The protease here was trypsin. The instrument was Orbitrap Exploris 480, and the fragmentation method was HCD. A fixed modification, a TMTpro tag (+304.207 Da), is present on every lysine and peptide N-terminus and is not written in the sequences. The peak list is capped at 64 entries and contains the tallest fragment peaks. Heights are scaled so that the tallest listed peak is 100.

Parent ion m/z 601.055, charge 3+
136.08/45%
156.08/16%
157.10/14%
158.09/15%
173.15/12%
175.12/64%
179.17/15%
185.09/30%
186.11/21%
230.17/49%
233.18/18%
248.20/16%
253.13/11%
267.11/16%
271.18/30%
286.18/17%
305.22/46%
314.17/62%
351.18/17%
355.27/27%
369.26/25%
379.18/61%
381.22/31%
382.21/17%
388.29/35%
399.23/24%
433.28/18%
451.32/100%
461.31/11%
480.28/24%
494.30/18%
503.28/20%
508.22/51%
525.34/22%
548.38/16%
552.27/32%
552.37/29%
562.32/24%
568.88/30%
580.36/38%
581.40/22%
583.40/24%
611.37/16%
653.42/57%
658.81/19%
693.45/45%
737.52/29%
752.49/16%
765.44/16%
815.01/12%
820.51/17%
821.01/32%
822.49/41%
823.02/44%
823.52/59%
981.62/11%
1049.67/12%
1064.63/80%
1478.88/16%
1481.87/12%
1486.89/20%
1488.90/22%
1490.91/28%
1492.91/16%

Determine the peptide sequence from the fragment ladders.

From precursor m/z 601.055 and charge 3+, the neutral mass comes to 1800.143 Da.

y ions: C-terminus first, starting mass water plus a proton (19.018):
y1 451.32: +432.30 = K(+304.21)
y2 552.37: +101.05 = T
y3 653.42: +101.05 = T
y4 752.49: +99.07 = V
y ion 1064.63: +312.14 = an open gap
What remains between the final y ion and the whole peptide (MH+)? 736.52 = K(+304.21) with the terminal +304.21

b-ion series, N-terminus onward, starting at 1.007 (a proton):
b1 737.52: +736.51 = K(+304.21) with the terminal +304.21
b ion 1049.67: +312.15 = an open gap

The steps fix K[312.15]VTTK, where a mass stands for residues that they leave open.

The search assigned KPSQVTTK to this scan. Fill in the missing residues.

The gap of 312.15 is PSQ, calculated 312.143.
The peptide's calculated mass is 1800.129 Da.

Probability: 99%
Fragment matches: 451.32 -> y1, 552.37 -> y2, 653.42 -> y3, 752.49 -> y4, 1064.63 -> y7, 737.52 -> b1, 369.26 -> b1++, 461.31 -> b3++, 1049.67 -> b4, 525.34 -> b4++, 305.22 -> cleaved tag